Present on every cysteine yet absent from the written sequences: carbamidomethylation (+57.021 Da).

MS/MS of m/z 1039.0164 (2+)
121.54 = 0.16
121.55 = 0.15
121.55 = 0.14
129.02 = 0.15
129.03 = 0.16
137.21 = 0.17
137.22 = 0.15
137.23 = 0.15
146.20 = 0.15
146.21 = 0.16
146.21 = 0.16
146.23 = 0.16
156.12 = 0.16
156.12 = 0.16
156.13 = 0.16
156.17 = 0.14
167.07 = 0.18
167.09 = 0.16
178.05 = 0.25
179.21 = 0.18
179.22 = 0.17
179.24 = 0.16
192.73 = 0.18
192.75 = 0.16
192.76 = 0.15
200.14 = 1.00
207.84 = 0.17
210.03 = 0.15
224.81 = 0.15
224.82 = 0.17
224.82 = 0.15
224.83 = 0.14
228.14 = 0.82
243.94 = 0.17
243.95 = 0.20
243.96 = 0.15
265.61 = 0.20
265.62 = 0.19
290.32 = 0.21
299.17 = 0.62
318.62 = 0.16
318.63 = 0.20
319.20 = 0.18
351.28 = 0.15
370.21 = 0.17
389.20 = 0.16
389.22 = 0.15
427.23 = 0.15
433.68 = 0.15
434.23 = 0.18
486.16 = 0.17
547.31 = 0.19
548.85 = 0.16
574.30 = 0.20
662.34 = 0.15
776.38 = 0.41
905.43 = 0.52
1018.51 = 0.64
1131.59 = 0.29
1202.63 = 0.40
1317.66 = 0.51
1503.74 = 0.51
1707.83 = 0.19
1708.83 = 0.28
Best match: NIAAGFWDALLENDLDTAK
ID confidence: confident
Monoisotopic mass: 2076.0164 Da
Precursor mass error: +0.9 ppm
Share of listed intensity explained: 50%
Bonds covered: 15 of 18
Protein's organism: Kuenenia stuttgartiensis
Order not shown by the fragments: N1-I2, T17-K19
Interpreted peaks:
121.54 = 0.16 none
121.55 = 0.15 none
121.55 = 0.14 none
129.02 = 0.15 none
129.03 = 0.16 none
137.21 = 0.17 none
137.22 = 0.15 none
137.23 = 0.15 none
146.20 = 0.15 none
146.21 = 0.16 none
146.21 = 0.16 none
146.23 = 0.16 none
156.12 = 0.16 none
156.12 = 0.16 none
156.13 = 0.16 none
156.17 = 0.14 none
167.07 = 0.18 none
167.09 = 0.16 none
178.05 = 0.25 none
179.21 = 0.18 none
179.22 = 0.17 none
179.24 = 0.16 none
192.73 = 0.18 none
192.75 = 0.16 none
192.76 = 0.15 none
200.14 = 1.00 a2
207.84 = 0.17 none
210.03 = 0.15 none
224.81 = 0.15 none
224.82 = 0.17 none
224.82 = 0.15 none
224.83 = 0.14 none
228.14 = 0.82 b2
243.94 = 0.17 none
243.95 = 0.20 none
243.96 = 0.15 none
265.61 = 0.20 none
265.62 = 0.19 none
290.32 = 0.21 none
299.17 = 0.62 b3
318.62 = 0.16 none
318.63 = 0.20 none
319.20 = 0.18 y3
351.28 = 0.15 none
370.21 = 0.17 b4
389.20 = 0.16 none
389.22 = 0.15 none
427.23 = 0.15 b5
433.68 = 0.15 none
434.23 = 0.18 y4
486.16 = 0.17 none
547.31 = 0.19 y5
548.85 = 0.16 none
574.30 = 0.20 b6
662.34 = 0.15 y6
776.38 = 0.41 y7
905.43 = 0.52 y8
1018.51 = 0.64 y9
1131.59 = 0.29 y10
1202.63 = 0.40 y11
1317.66 = 0.51 y12
1503.74 = 0.51 y13
1707.83 = 0.19 y15
1708.83 = 0.28 y15 isotope

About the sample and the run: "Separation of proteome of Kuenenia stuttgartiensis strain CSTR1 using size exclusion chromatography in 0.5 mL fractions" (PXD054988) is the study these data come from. Origin (species): Candidatus Kuenenia stuttgartensis. The sample: run type: fraction series; strain: CSTR1; material: cell extract; extract: size exclusion fraction F3 (0.5 mL); fraction: F3. The digesting enzyme was trypsin. The spectra come from Orbitrap Fusion, and fragmentation was by HCD.